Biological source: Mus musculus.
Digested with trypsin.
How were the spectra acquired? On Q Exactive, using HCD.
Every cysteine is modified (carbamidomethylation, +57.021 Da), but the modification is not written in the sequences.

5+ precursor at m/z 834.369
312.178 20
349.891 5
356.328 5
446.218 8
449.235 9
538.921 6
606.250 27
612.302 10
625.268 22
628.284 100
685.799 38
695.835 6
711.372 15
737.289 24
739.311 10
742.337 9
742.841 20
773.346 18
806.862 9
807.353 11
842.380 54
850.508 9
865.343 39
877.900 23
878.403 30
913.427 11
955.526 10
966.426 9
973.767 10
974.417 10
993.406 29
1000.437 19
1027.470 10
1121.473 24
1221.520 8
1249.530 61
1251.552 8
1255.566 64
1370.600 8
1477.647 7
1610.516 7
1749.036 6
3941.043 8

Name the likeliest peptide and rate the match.
RGTMCMQQQQPMLSTQDFNMAAEIDPMNSDVYHHR
Chance of being right: 99%
Close rivals: none

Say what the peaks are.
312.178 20 y2
349.891 5 unassigned
356.328 5 unassigned
446.218 8 b4
449.235 9 y3
538.921 6 unassigned
606.250 27 b5
612.302 10 y4
625.268 22 b10++
628.284 100 y10++
685.799 38 y11++
695.835 6 unassigned
711.372 15 y5
737.289 24 b6
739.311 10 b12++
742.337 9 y12++
742.841 20 unassigned
773.346 18 unassigned
806.862 9 y13++
807.353 11 unassigned
842.380 54 y14++
850.508 9 unassigned
865.343 39 b7
877.900 23 y15++
878.403 30 y15++ M+1
913.427 11 y7
955.526 10 unassigned
966.426 9 unassigned
973.767 10 y25+++
974.417 10 unassigned
993.406 29 b8
1000.437 19 y17++
1027.470 10 y8
1121.473 24 b9
1221.520 8 unassigned
1249.530 61 b10
1251.552 8 unassigned
1255.566 64 y10
1370.600 8 y11
1477.647 7 unassigned
1610.516 7 unassigned
1749.036 6 unassigned
3941.043 8 unassigned